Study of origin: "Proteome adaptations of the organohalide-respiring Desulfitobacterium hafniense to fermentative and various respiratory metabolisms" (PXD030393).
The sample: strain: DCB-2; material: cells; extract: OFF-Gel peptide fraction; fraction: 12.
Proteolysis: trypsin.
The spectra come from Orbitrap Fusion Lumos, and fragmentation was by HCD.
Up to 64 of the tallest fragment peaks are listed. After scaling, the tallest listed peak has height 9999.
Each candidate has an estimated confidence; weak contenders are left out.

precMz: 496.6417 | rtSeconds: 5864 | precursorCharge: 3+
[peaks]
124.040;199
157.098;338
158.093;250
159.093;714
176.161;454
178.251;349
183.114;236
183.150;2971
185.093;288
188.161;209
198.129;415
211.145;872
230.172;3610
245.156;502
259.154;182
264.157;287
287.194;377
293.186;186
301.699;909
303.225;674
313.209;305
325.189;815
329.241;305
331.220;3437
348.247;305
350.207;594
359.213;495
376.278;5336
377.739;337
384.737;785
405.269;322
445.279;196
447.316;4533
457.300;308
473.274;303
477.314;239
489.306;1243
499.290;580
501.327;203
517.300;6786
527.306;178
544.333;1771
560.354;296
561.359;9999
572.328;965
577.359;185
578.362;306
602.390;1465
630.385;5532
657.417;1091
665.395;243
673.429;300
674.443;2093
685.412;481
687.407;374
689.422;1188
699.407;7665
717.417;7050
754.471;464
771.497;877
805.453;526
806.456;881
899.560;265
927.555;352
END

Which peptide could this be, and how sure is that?
(+229.16)-TWLSPLNAK(+229.16) (99%)

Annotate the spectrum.
157.10 SP-CO internal; 159.09 W immonium; 183.15 PL-CO internal; 185.09 SP internal; 211.15 PL internal; 230.17 tag ion; 303.23 a1; 325.19 PLN internal; 331.22 b1; 376.28 y1; 377.74 y5-NH3++; 447.32 y2; 489.31 a2; 499.29 b2-H2O; 517.30 b2; 544.33 y3-NH3; 561.36 y3; 602.39 a3; 630.39 b3; 657.42 y4-NH3; 674.44 y4; 689.42 a4; 699.41 b4-H2O; 717.42 b4; 754.47 y5-NH3; 771.50 y5; 899.56 a6; 927.56 b6